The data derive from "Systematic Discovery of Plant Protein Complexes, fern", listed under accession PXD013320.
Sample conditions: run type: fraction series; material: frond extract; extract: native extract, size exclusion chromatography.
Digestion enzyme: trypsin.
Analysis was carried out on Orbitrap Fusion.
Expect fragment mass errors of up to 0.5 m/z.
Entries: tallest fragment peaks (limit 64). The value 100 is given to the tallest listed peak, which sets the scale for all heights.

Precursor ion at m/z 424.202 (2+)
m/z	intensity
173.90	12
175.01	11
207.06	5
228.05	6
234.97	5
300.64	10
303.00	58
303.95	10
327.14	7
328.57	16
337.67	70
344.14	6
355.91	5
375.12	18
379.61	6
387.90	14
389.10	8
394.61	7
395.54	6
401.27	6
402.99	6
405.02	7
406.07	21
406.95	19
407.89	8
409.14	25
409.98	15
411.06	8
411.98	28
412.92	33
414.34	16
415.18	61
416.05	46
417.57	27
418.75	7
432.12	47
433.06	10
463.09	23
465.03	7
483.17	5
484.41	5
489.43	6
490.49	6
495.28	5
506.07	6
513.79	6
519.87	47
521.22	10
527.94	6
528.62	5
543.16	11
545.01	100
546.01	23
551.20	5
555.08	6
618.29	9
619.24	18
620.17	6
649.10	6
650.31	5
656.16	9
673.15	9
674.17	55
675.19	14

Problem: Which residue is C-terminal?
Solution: That is arginine (R).

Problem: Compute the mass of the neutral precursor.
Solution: In daltons, 846.389, from (m/z − 1.00728) × 2.

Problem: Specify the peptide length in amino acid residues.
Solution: 7 residues.

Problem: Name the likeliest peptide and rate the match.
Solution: [Acetyl]-MEIEGAR
Match probability: 0.95

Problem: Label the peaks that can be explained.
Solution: 175.01: y1 | 432.12: y4 | 674.17: y6 | 337.67: y6(2+) | 173.90: b1 | 673.15: b6 | 228.05: y2-H2O | 656.16: y6-H2O | 303.00: y3 or b2 | 545.01: b4 or y5 | 415.18: precursor-H2O(2+) | 433.06: y4 13C | 675.19: y6 13C

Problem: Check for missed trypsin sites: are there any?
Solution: Missed sites: 0.

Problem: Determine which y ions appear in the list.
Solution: y1, y4 and y6.

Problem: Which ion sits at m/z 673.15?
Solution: Peak m/z 673.15 -> b6: the first 6 residues (MEIEGA), charge 1+.